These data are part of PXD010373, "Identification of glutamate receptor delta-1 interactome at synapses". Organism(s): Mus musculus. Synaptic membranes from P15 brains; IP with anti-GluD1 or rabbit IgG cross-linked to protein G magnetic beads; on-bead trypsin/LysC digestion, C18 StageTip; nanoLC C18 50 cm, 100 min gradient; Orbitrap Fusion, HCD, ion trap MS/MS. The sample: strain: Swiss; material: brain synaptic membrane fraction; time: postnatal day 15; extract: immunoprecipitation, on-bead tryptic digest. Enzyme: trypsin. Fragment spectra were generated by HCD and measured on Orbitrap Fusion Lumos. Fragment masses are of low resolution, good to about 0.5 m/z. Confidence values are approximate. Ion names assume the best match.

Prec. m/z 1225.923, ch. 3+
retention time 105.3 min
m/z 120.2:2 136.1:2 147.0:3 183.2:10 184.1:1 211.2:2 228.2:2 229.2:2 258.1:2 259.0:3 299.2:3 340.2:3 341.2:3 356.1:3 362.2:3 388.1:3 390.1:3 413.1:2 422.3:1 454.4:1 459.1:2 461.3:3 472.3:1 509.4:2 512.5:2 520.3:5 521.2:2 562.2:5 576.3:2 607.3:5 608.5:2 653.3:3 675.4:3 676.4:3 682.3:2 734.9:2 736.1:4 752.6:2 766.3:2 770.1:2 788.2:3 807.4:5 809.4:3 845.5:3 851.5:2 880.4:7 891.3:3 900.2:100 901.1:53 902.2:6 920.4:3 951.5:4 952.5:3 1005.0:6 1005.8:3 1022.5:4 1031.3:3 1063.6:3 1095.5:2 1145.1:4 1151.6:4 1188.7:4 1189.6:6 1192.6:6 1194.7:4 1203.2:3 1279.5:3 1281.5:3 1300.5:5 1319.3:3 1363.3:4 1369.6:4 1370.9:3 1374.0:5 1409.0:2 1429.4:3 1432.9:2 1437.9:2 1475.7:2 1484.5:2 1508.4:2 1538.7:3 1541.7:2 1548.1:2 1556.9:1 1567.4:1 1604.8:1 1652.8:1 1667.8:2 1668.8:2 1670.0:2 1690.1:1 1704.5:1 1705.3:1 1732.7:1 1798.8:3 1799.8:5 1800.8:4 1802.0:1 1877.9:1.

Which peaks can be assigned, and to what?
mz,ion
147.0,y1
520.3,y4
607.3,y5
807.4,y7
920.4,y8
851.5,y15++
1798.8,y16
900.2,y16++
1005.0,y18++
1363.3,y24++
228.2,b2
299.2,b3
509.4,b5
809.4,b8
880.4,b9
951.5,b10
1022.5,b11
1151.6,b12
1538.7,b15
1877.9,b18
521.2,y4 13C
608.5,y5 13C

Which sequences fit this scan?
1. QVAPLENGAAAEEEEEPIPPMSSYCLLAESPYIK, probability 0.99

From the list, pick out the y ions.
y1, y4, y5, y7, y8, y15, y16, y18 and y24.

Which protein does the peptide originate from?
AP-3 complex subunit delta-1 (Ap3d1, O54774), residues 945 to 978.